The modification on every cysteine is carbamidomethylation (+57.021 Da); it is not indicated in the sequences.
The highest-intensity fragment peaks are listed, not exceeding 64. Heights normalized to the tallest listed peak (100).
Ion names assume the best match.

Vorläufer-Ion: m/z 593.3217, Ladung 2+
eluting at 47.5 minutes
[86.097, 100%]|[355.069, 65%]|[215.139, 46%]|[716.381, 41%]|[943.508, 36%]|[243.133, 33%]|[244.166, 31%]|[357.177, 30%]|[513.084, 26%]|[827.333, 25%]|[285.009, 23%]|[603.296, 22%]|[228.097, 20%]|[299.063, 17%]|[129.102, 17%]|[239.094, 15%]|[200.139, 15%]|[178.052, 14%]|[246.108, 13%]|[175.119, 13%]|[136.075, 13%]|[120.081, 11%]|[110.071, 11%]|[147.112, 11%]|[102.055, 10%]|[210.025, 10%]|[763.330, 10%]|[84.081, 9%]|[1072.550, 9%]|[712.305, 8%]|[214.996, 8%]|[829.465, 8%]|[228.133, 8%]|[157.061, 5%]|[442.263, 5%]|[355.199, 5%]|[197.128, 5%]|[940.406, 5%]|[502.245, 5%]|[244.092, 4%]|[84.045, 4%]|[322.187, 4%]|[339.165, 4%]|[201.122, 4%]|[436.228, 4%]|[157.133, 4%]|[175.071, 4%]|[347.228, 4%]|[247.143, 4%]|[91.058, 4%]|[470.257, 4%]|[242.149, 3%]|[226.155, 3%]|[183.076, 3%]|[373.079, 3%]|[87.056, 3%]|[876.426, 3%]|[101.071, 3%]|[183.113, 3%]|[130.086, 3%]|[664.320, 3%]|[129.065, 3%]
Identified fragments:
86.097: Imm-L/I
215.139: a2
716.381: y6
943.508: y8
243.133: b2
244.166: y2
357.177: b3
603.296: y5
129.102: y1-H2O
200.139: int. NI-CO
147.112: y1
102.055: Imm-E
84.081: Imm-K-NH3
1072.550: y9
829.465: y7
228.133: int. NI
442.263: a4
355.199: y3-H2O
502.245: y4
244.092: int. Q[Deamidated]N
84.045: Imm-E-H2O
339.165: b3-H2O
470.257: b4
226.155: y2-H2O
87.056: Imm-N
130.086: y1-NH3
Proposed sequence: IQ[Deamidated]NILTEEPK
Confidence: 99%
Competing matches: nothing close
Mass error: -0.0 ppm
Matched intensity: 56%
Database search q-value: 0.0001
Protein match: Serum paraoxonase/arylesterase 1 (PON1, P27169)

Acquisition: Taxonomy: Homo sapiens. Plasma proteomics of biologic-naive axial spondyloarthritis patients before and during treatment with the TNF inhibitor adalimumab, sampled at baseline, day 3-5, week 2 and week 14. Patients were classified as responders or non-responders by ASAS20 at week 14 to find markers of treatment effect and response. The sample: material: depleted plasma; treatment: adalimumab; clinical group: axial spondyloarthritis, non-responder. The peptides come from proteins digested with trypsin. Data acquired on Q Exactive HF.